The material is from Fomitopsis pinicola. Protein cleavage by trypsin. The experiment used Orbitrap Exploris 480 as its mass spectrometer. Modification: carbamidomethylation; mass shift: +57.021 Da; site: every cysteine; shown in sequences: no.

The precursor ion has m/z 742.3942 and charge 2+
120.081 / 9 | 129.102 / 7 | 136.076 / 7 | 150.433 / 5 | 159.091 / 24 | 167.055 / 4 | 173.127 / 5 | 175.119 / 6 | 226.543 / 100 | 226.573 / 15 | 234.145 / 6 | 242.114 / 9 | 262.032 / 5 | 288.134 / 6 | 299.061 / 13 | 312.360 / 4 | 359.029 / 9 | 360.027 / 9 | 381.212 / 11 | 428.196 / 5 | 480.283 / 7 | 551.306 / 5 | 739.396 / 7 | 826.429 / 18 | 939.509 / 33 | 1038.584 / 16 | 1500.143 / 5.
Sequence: ASTWVLSTSAVFSK (0.99)
PTMs: none
Molecular formula: C68H106N16O21
Matched intensity: 45%
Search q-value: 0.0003
Observed mass: 1482.774 Da
Stretches of unproven order: A1-W4, T8-A10, S13-K14
Assigned peaks:
120.081 / 9 [imm. F] | 129.102 / 7 [y1-H2O] | 136.076 / 7 [?] | 150.433 / 5 [?] | 159.091 / 24 [imm. W] | 167.055 / 4 [?] | 173.127 / 5 [?] | 175.119 / 6 [?] | 226.543 / 100 [?] | 226.573 / 15 [?] | 234.145 / 6 [y2] | 242.114 / 9 [b3-H2O] | 262.032 / 5 [?] | 288.134 / 6 [int. TW] | 299.061 / 13 [?] | 312.360 / 4 [?] | 359.029 / 9 [?] | 360.027 / 9 [?] | 381.212 / 11 [y3] | 428.196 / 5 [b4-H2O] | 480.283 / 7 [y4] | 551.306 / 5 [?] | 739.396 / 7 [y7] | 826.429 / 18 [y8] | 939.509 / 33 [y9] | 1038.584 / 16 [y10] | 1500.143 / 5 [?].